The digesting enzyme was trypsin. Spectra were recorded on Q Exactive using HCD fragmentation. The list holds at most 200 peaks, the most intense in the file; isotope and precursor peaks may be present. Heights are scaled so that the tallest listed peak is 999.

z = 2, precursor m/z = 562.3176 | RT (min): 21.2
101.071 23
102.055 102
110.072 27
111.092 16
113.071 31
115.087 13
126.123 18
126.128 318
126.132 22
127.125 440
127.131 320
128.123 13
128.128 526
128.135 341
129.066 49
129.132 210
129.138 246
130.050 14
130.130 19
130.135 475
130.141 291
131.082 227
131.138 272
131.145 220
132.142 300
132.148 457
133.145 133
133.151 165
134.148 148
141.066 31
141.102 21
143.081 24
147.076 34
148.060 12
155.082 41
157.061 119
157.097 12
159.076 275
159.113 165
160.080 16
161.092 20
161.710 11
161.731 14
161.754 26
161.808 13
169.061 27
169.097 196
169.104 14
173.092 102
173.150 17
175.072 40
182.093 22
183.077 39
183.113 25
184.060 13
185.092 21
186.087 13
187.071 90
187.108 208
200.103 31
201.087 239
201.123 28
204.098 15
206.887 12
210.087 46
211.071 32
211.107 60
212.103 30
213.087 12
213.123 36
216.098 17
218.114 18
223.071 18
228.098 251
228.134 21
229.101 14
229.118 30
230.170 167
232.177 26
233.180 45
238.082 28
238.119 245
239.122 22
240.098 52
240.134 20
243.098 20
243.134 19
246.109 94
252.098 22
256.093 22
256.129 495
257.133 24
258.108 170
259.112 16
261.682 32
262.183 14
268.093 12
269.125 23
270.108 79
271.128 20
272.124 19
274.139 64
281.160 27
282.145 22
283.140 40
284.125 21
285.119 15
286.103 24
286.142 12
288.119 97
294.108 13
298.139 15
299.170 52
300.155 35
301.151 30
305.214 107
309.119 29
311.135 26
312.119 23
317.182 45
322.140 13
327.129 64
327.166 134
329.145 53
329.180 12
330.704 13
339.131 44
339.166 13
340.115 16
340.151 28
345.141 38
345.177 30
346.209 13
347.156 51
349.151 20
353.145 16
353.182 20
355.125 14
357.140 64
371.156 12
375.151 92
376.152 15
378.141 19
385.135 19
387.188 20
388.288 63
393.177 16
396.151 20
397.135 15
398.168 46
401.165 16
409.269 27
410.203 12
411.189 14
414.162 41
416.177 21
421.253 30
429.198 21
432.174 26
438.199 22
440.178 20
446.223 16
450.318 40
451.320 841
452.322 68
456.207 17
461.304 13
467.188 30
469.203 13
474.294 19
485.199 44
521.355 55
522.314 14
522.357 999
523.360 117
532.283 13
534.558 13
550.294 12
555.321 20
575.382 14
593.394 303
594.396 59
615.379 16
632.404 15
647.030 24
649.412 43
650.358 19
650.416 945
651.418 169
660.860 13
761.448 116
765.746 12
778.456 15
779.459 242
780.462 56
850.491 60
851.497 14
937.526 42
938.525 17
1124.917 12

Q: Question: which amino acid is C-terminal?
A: Lysine (K)

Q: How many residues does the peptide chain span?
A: Its length is 9 residues.

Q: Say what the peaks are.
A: 451.32 -> y1 +K(tmtpro), 522.36 -> y2 +A, 593.39 -> y3 +A, 650.42 -> y4 +G, 779.46 -> y5 +E, 850.49 -> y6 +A, 937.53 -> y7 +S, 187.11 -> b2 +VS, 274.14 -> b3 +S, 345.18 -> b4 +A, 575.38 -> y3-H2O, 632.40 -> y4-H2O, 761.45 -> y5-H2O, 169.10 -> b2-H2O, 256.13 -> b3-H2O, 327.17 -> b4-H2O, 456.21 -> b5-H2O, 159.11 -> a2, 317.18 -> a4, 101.07 -> internal GA-CO, 115.09 -> internal AA-CO, 129.07 -> internal GA, 131.08 -> internal SA-CO, 141.07 -> internal SA-H2O, 143.08 -> internal AA, 147.08 -> internal SS-CO, 157.06 -> internal SS-H2O, 159.08 -> internal SA, 169.06 -> internal EG-H2O, 173.09 -> internal AE-CO, 175.07 -> internal SS, 183.08 -> internal AE-H2O, 187.07 -> internal EG, 200.10 -> internal GAA, 201.09 -> internal AE, 228.10 -> internal SSA-H2O, 240.10 -> internal AEG-H2O, 246.11 -> internal SSA, 258.11 -> internal AEG, 270.11 -> internal SAE-H2O, 288.12 -> internal SAE, 329.15 -> internal AEGA, 345.14 -> internal SAEG, 375.15 -> internal SSAE, 102.06 -> imm E, 305.21 -> intact tag, 126.12 -> reporter, 126.13 -> reporter, 126.13 -> reporter, 127.13 -> reporter, 127.13 -> reporter, 128.12 -> reporter, 128.13 -> reporter, 128.14 -> reporter, 129.13 -> reporter, 129.14 -> reporter, 130.13 -> reporter, 130.14 -> reporter, 130.14 -> reporter, 131.14 -> reporter, 131.15 -> reporter, 132.14 -> reporter, 132.15 -> reporter, 133.15 -> reporter, 133.15 -> reporter, 134.15 -> reporter, 160.08 -> internal SA M+1, 229.10 -> internal SSA-H2O M+1, 257.13 -> b3-H2O M+1, 259.11 -> internal AEG M+1, 376.15 -> internal SSAE M+1, 452.32 -> y1 M+1, 523.36 -> y2 M+1, 594.40 -> y3 M+1, 651.42 -> y4 M+1, 780.46 -> y5 M+1, 851.50 -> y6 M+1, 938.53 -> y7 M+1

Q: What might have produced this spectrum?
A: VSSAEGAAK(tmtpro) (99%)

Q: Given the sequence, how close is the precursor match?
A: +0.1 ppm, based on a calculated m/z of 562.3175.

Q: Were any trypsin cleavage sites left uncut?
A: Count: 0.

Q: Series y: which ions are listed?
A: y1, y2, y3, y4, y5, y6 and y7.